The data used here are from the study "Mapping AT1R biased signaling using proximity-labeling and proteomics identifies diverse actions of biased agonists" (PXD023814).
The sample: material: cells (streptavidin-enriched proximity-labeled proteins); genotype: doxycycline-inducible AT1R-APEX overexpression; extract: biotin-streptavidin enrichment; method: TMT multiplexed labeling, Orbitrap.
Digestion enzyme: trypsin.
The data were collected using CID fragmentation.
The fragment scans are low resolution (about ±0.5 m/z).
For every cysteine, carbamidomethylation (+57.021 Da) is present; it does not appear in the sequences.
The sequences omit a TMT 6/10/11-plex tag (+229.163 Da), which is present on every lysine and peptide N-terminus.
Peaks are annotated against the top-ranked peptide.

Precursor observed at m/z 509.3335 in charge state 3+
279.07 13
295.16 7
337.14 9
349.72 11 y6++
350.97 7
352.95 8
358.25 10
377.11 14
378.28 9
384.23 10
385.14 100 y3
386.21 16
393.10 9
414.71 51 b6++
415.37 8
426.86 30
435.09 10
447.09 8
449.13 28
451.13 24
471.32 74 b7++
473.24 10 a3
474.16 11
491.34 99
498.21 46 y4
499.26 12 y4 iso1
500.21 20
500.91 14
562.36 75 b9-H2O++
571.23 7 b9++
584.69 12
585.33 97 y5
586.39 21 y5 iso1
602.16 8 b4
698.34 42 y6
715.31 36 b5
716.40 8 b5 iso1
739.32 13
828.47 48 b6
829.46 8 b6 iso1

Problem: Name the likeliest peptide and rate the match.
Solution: ALSTLLISIPLR
Match probability: 99%